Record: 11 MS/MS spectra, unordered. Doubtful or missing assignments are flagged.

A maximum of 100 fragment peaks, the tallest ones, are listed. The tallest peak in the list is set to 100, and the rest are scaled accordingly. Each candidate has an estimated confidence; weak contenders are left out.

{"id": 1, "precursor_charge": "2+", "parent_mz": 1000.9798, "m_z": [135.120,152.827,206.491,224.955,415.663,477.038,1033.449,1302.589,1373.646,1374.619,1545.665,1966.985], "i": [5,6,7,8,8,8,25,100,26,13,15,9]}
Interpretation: IAVTAGDAPTAPLC[Carbamidomethyl]AGEC[Carbamidomethyl]AR (uncertain)
Peak annotations:
  1302.589 y12
  1373.646 y13
  1033.449 y9
  1545.665 y15

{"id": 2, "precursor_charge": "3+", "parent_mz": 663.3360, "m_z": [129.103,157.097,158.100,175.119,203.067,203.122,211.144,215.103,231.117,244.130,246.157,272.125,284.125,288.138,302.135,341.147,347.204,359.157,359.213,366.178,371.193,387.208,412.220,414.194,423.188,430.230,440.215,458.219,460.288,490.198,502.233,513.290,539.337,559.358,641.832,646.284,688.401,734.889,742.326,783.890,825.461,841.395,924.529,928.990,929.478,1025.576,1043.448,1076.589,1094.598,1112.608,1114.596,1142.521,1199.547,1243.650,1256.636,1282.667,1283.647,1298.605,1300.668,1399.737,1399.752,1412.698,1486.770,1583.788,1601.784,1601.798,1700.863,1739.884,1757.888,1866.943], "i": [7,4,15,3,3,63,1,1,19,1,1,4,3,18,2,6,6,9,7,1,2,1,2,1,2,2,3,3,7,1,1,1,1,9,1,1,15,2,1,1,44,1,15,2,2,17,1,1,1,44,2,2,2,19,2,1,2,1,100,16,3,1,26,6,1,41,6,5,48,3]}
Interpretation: MVGVDSVGMSTVHEVITAR (secure)
PTMs: none; Calculated mass: 1986.9867 Da; Mass error: -0.3 ppm; Backbone bonds with an ion: 18 of 18; From protein: Purine nucleoside phosphorylase (LOC113496055, A0A7E5VS26)
Peak annotations:
  1300.668 y12
  203.122 a2
  1757.888 y17
  825.461 y7
  1112.608 y10
  1601.798 y15
  1486.770 y14
  231.117 b2
  1243.650 y11
  288.138 b3
  1025.576 y9
  1399.737 y13
  924.529 y8
  688.401 y6
  559.358 y5
  359.157 internal GVDS
  460.288 y4
  129.103 internal VG-CO
  359.213 a4
  1583.788 y15-H2O
  347.204 y3
  1700.863 y16
  1739.884 y17-H2O
  157.097 internal VG
  272.125 internal GVD
  175.119 y1
  284.125 internal VDS-H2O
  203.067 internal DS
  928.990 y18^2
  734.889 y14-H2O^2
  302.135 internal VDS
  371.193 internal VGVD
  1283.647 y12-NH3
  246.157 y2
  641.832 y12-H2O^2
  513.290 y9^2
  244.130 internal SVG
  1282.667 y12-H2O
  387.208 b4
  366.178 internal VHE
  215.103 internal VD
  1094.598 y10-H2O
  502.233 b5

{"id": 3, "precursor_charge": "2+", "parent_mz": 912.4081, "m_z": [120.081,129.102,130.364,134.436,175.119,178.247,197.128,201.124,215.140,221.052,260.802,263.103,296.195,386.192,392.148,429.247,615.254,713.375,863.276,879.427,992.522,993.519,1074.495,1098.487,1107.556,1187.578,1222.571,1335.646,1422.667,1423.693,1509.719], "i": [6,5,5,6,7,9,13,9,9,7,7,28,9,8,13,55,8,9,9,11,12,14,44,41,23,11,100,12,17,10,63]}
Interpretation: FDEMNIMETFHPANK (probable)
PTMs: none; Calculated mass: 1822.8018 Da; Mass error: -0.1 ppm; Backbone bonds with an ion: 6 of 14
Peak annotations:
  429.247 y4
  1074.495 y9
  263.103 b2
  392.148 b3
  1187.578 y10
  713.375 y6
  120.081 immonium F
  129.102 y1-H2O

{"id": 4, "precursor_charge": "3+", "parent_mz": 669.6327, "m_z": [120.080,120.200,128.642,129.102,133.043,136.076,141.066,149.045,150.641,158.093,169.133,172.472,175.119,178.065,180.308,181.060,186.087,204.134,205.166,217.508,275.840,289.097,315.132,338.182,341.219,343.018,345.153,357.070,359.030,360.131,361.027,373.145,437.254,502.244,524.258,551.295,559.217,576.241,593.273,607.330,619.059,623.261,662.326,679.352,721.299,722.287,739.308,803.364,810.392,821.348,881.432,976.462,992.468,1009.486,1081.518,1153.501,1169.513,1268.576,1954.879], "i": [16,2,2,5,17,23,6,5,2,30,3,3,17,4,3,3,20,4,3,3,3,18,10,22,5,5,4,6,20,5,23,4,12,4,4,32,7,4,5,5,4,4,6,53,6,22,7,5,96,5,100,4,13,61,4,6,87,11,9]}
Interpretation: NAEGGFYVC[Carbamidomethyl]QAMQNVYR (secure)
PTMs: carbamidomethylation on C9; Calculated mass: 2005.8775 Da; Mass error: -0.6 ppm; Backbone bonds with an ion: 13 of 16
Peak annotations:
  881.432 y7
  810.392 y6
  1169.513 y9
  1009.486 y8
  679.352 y5
  551.295 y4
  158.093 a2
  136.076 immonium Y
  338.182 y2
  722.287 b7-NH3
  186.087 b2
  289.097 internal C[Carbamidomethyl]Q
  133.043 immonium C(cam)
  175.119 y1
  120.080 immonium F
  992.468 y8-NH3
  437.254 y3
  1268.576 y10
  315.132 b3
  739.308 b7
  559.217 b6-NH3
  721.299 b7-H2O
  662.326 y5-NH3
  821.348 b8-NH3
  576.241 b6

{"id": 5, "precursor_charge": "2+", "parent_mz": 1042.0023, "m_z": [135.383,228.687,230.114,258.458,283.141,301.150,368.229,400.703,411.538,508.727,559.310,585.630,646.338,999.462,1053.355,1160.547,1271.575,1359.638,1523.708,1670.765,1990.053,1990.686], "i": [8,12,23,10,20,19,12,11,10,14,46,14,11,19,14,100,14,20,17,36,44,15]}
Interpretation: QTAIFYAQPNTDSSPESVK (probable)
PTMs: none; Calculated mass: 2081.9906 Da; Mass error: -0.2 ppm; Backbone bonds with an ion: 6 of 18; From protein: DNA mismatch repair protein Mlh1 (LOC113495300, A0A7E5VNM9)
Peak annotations:
  1160.547 y11
  559.310 y5
  230.114 b2
  1359.638 y13
  283.141 b3-H2O
  301.150 b3
  1271.575 y12-NH3
  646.338 y6

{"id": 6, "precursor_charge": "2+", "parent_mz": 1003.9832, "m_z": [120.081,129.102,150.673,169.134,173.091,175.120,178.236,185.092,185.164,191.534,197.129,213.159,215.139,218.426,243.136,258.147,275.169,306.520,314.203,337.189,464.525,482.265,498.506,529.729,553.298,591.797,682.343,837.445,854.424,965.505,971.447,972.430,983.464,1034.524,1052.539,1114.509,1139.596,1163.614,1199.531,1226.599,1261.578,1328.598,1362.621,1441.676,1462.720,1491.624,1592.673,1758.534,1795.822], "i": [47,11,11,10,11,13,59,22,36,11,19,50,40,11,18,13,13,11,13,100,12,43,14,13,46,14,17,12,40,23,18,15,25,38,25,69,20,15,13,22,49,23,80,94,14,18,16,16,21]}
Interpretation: VLTTTETFMETAEASFTK (secure)
PTMs: none; Calculated mass: 2005.9554 Da; Mass error: -1.8 ppm; Backbone bonds with an ion: 9 of 17; From protein: SFRICE_013140 (SFRICE_013140, A0A2H1VDQ4)
Peak annotations:
  1362.621 y12
  1114.509 y10
  213.159 b2
  1261.578 y11
  120.081 immonium F
  553.298 y5
  482.265 y4
  854.424 y8
  185.164 a2
  983.464 y9
  682.343 y6
  129.102 y1-H2O

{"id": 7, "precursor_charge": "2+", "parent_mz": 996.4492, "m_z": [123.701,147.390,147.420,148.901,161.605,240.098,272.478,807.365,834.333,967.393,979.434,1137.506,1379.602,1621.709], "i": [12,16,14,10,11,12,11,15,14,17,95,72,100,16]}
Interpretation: EQLNQGGQGLC[Carbamidomethyl]EGDMVTR (probable)
PTMs: carbamidomethylation on C11; Calculated mass: 1990.8837 Da; Mass error: +0.1 ppm; Backbone bonds with an ion: 5 of 17
Peak annotations:
  1379.602 y13
  1137.506 y10
  967.393 y8
  1621.709 y15
  807.365 y7
  240.098 b2-H2O

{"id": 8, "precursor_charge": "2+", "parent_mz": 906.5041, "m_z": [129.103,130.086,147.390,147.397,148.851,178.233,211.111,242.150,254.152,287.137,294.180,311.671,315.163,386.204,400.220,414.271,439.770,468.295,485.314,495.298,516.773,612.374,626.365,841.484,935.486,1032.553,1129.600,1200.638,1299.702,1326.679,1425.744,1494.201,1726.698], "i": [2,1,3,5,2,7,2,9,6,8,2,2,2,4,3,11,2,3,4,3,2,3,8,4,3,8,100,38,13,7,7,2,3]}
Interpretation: ASLQLVAPPPPDSAPPVR (probable)
PTMs: none; Calculated mass: 1810.9941 Da; Mass error: -0.3 ppm; Backbone bonds with an ion: 8 of 17; From protein: Serine/arginine repetitive matrix protein 2 isoform X2 (LOC113494532, A0A7E5VKI5)
Peak annotations:
  1129.600 y11
  1200.638 y12
  1299.702 y13
  242.150 internal LQ
  1032.553 y10
  626.365 y6
  254.152 b3-H2O
  400.220 b4
  468.295 y4
  935.486 y9
  495.298 b5-H2O
  612.374 b6
  294.180 internal PPV
  516.773 y10^2

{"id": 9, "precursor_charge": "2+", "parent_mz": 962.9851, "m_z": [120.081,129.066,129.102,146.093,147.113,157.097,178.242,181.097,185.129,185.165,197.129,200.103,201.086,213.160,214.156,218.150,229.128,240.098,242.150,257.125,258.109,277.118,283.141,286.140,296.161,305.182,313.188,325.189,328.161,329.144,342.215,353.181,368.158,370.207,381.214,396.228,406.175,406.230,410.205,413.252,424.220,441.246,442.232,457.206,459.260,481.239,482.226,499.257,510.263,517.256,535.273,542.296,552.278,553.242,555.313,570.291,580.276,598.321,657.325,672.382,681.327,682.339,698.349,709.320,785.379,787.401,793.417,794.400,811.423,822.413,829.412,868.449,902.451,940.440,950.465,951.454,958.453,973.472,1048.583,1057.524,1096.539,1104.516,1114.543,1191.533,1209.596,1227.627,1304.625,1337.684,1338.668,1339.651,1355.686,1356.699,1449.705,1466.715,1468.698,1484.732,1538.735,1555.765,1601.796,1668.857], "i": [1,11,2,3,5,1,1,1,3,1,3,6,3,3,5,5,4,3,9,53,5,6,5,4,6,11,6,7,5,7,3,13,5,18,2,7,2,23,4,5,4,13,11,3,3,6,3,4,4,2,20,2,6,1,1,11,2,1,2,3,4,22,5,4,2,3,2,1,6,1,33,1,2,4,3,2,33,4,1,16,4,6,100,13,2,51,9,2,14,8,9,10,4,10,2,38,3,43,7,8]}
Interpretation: GAQLAEQLGVEFFETSAK (secure)
PTMs: none; Calculated mass: 1923.9578 Da; Mass error: -1.1 ppm; Backbone bonds with an ion: 16 of 17; From protein: Ras-related protein Rab-3 (LOC113502481, A0A7E5WI88)
Peak annotations:
  1114.543 y10
  257.125 b3
  1227.627 y11
  1555.765 y14
  1484.732 y13
  958.453 y8
  829.412 y7
  406.230 y4
  682.339 y6
  535.273 y5
  370.207 b4
  1057.524 y9
  1338.668 y12-NH3
  353.181 b4-NH3
  441.246 b5
  129.066 b2
  442.232 internal QLAE
  570.291 b6
  305.182 y3
  1356.699 y12+i
  1466.715 y13-H2O
  1355.686 y12
  242.150 internal QL
  1668.857 y15
  329.144 internal AEQ
  200.103 internal AQ
  313.188 internal AQL
  552.278 b6-H2O
  277.118 internal EF
  214.156 internal QL-CO
  218.150 y2
  258.109 internal EQ
  147.113 y1
  698.349 b7
  413.252 a5
  940.440 y8-H2O
  286.140 internal GVE
  229.128 a3
  1096.539 y10-H2O
  681.327 b7-NH3
  424.220 b5-NH3
  201.086 internal AE
  240.098 b3-NH3
  342.215 a4
  185.129 internal LA
  1538.735 y14-NH3
  129.102 y1-H2O
  793.417 b8-H2O
  1337.684 y12-H2O
  542.296 a6
  868.449 b9
  794.400 b8-NH3
  120.081 immonium F
  157.097 internal GV

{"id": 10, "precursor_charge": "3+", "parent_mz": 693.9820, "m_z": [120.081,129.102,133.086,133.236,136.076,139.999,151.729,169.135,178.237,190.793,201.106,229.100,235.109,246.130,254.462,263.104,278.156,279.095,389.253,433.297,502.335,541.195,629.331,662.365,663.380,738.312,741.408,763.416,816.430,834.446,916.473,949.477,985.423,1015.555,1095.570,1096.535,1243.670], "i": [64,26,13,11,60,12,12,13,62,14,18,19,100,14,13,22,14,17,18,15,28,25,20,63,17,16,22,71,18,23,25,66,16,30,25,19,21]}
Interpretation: DFYDLNTDFDATC[Carbamidomethyl]LLTR (secure)
PTMs: carbamidomethylation on C13; Calculated mass: 2078.9255 Da; Mass error: -0.6 ppm; Backbone bonds with an ion: 9 of 16; From protein: tRNA (cytosine(34)-C(5))-methyltransferase (LOC113494141, A0A7E5VIP3)
Peak annotations:
  235.109 a2
  763.416 y6
  949.477 y8
  120.081 immonium F
  662.365 y5
  136.076 immonium Y
  502.335 y4
  541.195 b4
  834.446 y7
  263.104 b2
  1096.535 y9
  816.430 y7-H2O
  389.253 y3

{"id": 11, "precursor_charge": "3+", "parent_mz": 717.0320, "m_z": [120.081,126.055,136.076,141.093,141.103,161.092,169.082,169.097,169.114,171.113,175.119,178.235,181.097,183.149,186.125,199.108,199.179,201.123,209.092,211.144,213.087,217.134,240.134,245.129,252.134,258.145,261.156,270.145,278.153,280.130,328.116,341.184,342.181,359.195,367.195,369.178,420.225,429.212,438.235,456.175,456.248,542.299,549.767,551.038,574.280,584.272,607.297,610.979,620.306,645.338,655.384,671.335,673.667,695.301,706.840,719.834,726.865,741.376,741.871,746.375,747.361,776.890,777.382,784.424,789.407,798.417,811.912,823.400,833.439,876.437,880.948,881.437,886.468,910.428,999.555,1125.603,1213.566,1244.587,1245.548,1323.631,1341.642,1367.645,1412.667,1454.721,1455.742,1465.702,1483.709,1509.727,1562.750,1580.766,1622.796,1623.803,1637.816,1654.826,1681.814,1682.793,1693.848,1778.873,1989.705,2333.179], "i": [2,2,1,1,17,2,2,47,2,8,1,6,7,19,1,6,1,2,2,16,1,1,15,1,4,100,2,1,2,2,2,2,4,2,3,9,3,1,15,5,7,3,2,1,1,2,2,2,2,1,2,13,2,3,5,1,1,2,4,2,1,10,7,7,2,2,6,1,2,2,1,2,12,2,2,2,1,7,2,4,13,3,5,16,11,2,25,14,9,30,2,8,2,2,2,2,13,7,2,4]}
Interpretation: IPPFSLESKPDDGAPAAPTPAA (secure)
PTMs: none; Calculated mass: 2148.0739 Da; Mass error: +0.1 ppm; Backbone bonds with an ion: 11 of 21; From protein: Polymerase delta-interacting protein 2 isoform X1 (LOC113503042, A0A7E5WJX5)
Peak annotations:
  258.145 y3
  183.149 a2
  211.144 b2
  1454.721 b14
  240.134 y3-H2O
  438.235 y5-H2O
  1693.848 b17
  456.248 y5
  784.424 b7
  811.912 b16^2
  456.175 internal PDDGA
  342.181 internal PPF
  252.134 internal APT-H2O
  542.299 b5
  999.555 b9
  161.092 y2
  328.116 internal PDD
  359.195 y4
  341.184 y4-H2O
  1622.796 b16
  655.384 b6
  120.081 immonium F
  429.212 internal PPFS
  270.145 internal APT

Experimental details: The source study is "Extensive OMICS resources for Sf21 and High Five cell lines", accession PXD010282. The study covers Spodoptera frugiperda and Trichoplusia ni. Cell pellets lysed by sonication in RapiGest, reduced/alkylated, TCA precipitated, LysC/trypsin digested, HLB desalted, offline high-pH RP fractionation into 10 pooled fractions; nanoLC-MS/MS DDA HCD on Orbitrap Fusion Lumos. The proteins were cleaved with trypsin. Processing: isotope clusters collapsed and converted to charge 1; other peaks left as measured.